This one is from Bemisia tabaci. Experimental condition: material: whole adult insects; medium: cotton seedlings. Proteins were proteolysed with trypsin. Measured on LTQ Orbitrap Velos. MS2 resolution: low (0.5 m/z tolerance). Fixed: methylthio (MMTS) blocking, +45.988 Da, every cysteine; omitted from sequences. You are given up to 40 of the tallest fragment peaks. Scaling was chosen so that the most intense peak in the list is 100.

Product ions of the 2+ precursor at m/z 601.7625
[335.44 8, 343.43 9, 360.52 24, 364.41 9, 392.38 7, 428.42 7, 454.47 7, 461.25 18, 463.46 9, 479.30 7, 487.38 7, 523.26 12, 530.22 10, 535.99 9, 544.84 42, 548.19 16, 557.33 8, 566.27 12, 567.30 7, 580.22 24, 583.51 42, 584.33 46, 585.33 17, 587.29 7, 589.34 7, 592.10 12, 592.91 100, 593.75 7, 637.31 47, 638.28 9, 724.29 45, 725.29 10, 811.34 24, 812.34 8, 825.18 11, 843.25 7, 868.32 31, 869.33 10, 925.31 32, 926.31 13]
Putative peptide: GGYGGSSGGYGQR (99%)
Mods: none | Molecular formula: C49H71N17O19 | Theoretical neutral mass: 1201.5112 Da | Cleavages seen: 9 of 12 | Order taken from the database: G11-R13
Explained peaks:
  523.26 y4+
  580.22 y5+
  637.31 y6+
  724.29 y7+
  811.34 y8+
  868.32 y9+
  925.31 y10+
  463.46 y10++
  544.84 y11++
  479.30 b6+
  566.27 b7+
  843.25 b10+
  548.19 b7-H2O+
  592.91 precursor-H2O++
  638.28 y6+ isotope
  725.29 y7+ isotope
  812.34 y8+ isotope
  869.33 y9+ isotope
  926.31 y10+ isotope